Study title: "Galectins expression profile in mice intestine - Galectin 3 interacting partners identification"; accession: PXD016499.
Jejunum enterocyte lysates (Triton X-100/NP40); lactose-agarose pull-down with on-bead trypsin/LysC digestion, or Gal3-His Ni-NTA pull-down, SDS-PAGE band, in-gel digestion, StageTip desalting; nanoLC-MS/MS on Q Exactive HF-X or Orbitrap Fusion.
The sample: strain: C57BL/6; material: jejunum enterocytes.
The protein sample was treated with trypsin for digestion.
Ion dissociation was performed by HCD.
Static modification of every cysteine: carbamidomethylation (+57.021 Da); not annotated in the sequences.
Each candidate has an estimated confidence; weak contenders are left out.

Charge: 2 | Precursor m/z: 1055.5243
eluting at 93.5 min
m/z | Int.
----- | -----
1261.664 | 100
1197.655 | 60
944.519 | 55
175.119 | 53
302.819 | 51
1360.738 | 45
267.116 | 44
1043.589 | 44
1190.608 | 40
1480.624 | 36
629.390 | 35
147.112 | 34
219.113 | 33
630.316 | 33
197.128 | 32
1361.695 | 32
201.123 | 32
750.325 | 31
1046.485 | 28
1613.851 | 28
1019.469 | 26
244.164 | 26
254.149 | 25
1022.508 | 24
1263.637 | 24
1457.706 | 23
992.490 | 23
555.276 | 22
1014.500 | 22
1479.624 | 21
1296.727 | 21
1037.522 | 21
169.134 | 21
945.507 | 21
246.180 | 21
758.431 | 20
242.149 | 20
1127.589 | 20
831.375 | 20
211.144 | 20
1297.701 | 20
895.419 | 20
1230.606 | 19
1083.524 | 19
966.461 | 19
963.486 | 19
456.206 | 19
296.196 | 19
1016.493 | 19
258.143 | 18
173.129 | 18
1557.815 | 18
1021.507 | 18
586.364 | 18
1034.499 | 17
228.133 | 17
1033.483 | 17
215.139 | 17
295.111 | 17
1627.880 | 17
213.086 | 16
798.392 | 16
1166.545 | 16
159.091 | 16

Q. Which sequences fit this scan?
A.
#1 YMN[Deamidated]SGPVVAM[Oxidation]VWEGLNVVK (confidence 0.90)

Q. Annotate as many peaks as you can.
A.
- y1, 147.112
- imm(W), 159.091
- y2, 246.180
- GPV internal, 254.149
- a2, 267.116
- b2, 295.111
- PVV internal, 296.196
- y6, 629.390
- b7, 750.325
- y7, 758.431
- b8-H2O, 831.375
- y8, 944.519
- y9, 1043.589
- b11, 1166.545
- y10, 1190.608
- y11-CH4SO, 1197.655
- y11, 1261.664
- y12-CH4SO, 1296.727
- y12, 1360.738
- y15, 1613.851